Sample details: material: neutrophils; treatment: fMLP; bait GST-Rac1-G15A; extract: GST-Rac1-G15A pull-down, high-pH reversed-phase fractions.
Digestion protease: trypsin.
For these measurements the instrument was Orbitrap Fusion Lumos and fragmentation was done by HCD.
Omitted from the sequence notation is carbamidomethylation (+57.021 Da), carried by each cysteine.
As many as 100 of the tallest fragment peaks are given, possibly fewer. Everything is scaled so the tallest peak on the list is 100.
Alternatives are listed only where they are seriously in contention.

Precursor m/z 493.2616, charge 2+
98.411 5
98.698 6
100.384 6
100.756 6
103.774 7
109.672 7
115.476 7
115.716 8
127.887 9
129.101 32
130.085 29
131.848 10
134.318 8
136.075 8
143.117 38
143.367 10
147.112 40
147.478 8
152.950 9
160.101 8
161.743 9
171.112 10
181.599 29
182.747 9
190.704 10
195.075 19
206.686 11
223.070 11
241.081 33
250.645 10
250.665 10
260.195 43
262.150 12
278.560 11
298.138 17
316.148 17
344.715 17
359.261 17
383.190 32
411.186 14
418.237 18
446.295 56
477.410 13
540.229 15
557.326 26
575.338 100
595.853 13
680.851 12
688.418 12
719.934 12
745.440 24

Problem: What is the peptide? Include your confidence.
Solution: (-17.03)-QEGLESVLK 99%

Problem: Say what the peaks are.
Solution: 129.101 y1-H2O, 130.085 y1-NH3, 143.117 int GL-CO, 147.112 y1, 171.112 int GL, 223.070 b2-H2O, 241.081 b2, 260.195 y2, 298.138 int ESV-H2O, 316.148 int ESV, 344.715 y6++, 359.261 y3, 383.190 a4, 411.186 b4, 446.295 y4, 540.229 b5, 557.326 y5-H2O, 575.338 y5, 688.418 y6, 745.440 y7

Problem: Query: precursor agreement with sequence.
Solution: Compared with the calculated m/z (493.2637), the error amounts to -4.2 ppm.

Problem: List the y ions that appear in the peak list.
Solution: y1, y2, y3, y4, y5, y6 and y7.

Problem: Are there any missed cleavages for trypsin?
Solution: None.

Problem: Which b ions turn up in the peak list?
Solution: b2, b4 and b5.